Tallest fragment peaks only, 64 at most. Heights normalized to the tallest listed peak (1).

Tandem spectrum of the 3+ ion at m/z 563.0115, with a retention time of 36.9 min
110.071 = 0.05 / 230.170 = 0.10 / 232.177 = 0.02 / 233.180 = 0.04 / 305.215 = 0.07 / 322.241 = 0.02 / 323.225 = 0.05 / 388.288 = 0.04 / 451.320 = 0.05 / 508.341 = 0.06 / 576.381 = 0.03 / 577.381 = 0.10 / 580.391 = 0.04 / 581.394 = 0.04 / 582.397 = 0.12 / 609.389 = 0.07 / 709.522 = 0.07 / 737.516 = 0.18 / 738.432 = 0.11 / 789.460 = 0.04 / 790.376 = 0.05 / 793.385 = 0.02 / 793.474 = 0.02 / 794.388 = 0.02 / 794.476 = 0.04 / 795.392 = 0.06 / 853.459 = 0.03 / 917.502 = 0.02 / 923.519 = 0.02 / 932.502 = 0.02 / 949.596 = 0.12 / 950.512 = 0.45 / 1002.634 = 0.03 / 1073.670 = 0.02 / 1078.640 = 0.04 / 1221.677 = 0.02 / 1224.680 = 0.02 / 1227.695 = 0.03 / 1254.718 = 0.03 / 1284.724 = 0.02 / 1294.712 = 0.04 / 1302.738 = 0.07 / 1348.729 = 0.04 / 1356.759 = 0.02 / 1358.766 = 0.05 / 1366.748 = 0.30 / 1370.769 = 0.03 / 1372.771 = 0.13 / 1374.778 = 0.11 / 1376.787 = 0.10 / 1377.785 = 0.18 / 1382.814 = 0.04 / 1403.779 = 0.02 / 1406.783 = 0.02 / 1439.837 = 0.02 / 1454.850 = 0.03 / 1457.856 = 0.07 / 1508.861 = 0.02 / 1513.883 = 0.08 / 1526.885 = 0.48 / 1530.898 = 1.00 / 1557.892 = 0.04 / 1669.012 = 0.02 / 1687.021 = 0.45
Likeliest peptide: (tmtpro)-K(tmtpro)PDETGK(tmtpro)
Assignment confidence: almost certain, 99%
Other possibilities: none
Modified residues: a TMTpro tag on the N-terminus, a TMTpro tag on K1 and a TMTpro tag on K7
Mass error: -0.4 ppm
Explained intensity: 30%
Observed mass: 1686.013 Da
Peaks accounted for: 451.320 [y1], 508.341 [y2], 609.389 [y3], 738.432 [y4], 853.459 [y5], 950.512 [y6], 737.516 [b1], 949.596 [b3], 1078.640 [b4], 932.502 [y6-H2O], 709.522 [a1], 1687.021 [parent], 305.215 [cleaved tag]

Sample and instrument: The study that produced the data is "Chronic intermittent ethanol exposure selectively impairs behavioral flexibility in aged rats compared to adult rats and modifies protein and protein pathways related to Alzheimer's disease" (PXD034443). This sample is of Rattus norvegicus origin. Sample details: material: hippocampus; time: young adult (8 weeks old at start); tmt mix: ethanol gavage and water gavage rats; fraction: 5. Digestion enzyme: trypsin. Analysis was carried out on Q Exactive HF.